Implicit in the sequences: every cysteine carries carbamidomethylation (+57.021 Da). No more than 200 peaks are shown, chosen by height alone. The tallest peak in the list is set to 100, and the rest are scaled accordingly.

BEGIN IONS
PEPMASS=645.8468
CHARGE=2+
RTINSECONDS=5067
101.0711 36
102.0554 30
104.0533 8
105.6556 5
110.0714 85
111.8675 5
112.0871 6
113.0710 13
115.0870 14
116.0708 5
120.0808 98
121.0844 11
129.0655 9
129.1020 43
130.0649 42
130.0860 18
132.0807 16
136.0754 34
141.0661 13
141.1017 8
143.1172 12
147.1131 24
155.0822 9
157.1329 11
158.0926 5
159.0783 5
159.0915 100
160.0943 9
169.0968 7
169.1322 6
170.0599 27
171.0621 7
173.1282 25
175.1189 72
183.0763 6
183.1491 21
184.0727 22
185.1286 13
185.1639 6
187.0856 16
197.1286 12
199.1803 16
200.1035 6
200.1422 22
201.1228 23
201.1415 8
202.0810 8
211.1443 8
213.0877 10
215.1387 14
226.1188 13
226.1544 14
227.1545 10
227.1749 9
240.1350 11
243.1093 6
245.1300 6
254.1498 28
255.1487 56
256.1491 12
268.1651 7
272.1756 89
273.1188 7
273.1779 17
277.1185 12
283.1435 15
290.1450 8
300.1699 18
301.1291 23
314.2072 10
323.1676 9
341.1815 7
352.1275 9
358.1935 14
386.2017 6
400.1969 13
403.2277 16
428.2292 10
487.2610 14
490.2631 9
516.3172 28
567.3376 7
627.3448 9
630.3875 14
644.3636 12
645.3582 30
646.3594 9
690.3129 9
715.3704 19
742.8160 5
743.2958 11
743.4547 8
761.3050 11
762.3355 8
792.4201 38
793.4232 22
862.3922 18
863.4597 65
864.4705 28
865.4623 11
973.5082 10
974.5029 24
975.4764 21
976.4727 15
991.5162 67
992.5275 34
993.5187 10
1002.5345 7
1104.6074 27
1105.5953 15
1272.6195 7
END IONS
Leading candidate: WLQAFELLDR
Estimated confidence: firm
Precursor mass error: +1.7 ppm
Fragment matches: 175.12 [y1], 290.15 [y2], 403.23 [y3], 516.32 [y4], 792.42 [y6], 863.46 [y7], 991.52 [y8], 1104.61 [y9], 300.17 [b2], 428.23 [b3], 158.09 [y1-17], 273.12 [y2-17], 386.20 [y3-17], 627.34 [y5-18], 973.51 [y8-18], 974.50 [y8-17], 487.26 [y8-18^2], 272.18 [a2], 101.07 [imm Q], 102.06 [imm E], 112.09 [imm R-17], 120.08 [imm F], 159.09 [imm W], 121.08 [imm F 13C], 160.09 [imm W 13C], 273.18 [a2 13C], 793.42 [y6 13C], 864.47 [y7 13C], 992.53 [y8 13C]

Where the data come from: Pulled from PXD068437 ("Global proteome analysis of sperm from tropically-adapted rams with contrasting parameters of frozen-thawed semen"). The sample analysed here came from Ovis aries. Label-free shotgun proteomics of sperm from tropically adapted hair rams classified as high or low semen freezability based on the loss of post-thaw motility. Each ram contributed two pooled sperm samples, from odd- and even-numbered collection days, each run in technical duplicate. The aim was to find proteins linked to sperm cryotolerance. Experimental condition: strain: hair sheep. The proteins had been digested by trypsin. Analysis was carried out on Q Exactive Plus.